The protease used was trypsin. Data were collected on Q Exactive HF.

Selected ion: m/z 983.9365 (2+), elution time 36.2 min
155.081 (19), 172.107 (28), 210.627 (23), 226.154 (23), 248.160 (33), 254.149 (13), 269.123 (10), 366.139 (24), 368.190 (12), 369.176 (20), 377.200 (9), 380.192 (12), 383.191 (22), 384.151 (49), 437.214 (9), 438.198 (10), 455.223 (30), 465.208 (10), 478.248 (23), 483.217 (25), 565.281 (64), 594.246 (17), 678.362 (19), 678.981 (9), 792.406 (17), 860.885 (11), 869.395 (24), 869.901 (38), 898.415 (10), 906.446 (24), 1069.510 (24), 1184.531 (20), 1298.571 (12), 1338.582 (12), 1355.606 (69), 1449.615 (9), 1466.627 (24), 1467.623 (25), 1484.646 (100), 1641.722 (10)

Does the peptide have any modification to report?
No, there is none to report.

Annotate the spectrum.
155.081,internal-GP
248.160,y2+
254.149,internal-PGV
269.123,internal-GGPG
366.139,b5-H2O+
377.200,y3+
383.191,internal-PGVE
384.151,b5+
455.223,a6+
465.208,b6-H2O+
478.248,y4+
483.217,b6+
565.281,y5+
594.246,b7-H2O+
678.362,y6+
792.406,y7+
860.885,y16-NH3++
869.395,y16++
869.901,y16++ isotope
906.446,y8+
1069.510,y9+
1184.531,y10+
1298.571,y11+
1338.582,y12-NH3+
1355.606,y12+
1466.627,y13-H2O+
1467.623,y13-NH3+
1484.646,y13+

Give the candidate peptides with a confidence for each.
  DGGPGVEGNDYNNLSTETK, firm, 99%

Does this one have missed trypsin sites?
None were missed.